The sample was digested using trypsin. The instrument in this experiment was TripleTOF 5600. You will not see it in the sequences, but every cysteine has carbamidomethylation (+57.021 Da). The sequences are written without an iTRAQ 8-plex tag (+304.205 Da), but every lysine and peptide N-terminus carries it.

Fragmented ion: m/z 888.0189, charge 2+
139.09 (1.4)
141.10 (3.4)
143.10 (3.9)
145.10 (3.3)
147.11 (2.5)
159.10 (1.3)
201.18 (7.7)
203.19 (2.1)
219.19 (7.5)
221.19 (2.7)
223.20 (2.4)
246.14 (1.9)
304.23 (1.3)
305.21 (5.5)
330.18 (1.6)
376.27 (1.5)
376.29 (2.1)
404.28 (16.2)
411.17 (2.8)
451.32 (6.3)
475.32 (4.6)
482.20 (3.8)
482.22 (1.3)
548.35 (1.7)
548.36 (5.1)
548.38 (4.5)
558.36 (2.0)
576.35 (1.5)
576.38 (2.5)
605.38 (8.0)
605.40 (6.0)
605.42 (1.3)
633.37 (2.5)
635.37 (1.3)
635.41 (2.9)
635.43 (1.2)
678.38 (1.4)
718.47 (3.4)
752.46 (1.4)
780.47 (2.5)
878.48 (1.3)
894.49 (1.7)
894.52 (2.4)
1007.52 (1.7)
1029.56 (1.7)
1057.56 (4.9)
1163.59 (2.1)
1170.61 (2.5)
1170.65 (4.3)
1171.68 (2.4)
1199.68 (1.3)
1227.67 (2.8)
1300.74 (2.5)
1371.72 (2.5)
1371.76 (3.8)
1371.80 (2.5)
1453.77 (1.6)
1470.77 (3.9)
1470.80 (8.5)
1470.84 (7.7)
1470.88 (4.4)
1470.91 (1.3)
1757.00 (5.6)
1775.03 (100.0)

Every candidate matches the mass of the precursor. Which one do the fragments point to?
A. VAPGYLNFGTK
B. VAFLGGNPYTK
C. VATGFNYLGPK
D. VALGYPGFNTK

C

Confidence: 99%
Assignments:
305.21 intact tag
376.29 a1+
404.28 b1+
451.32 y1+
475.32 b2+
548.36 y2+
558.36 b3-H2O+
605.40 y3+
718.47 y4+
752.46 a5+
780.47 b5+
894.49 b6+
1057.56 b7+
1170.65 b8+
1199.68 y8+
1227.67 b9+
1300.74 y9+
1371.76 y10+
1775.03 parent+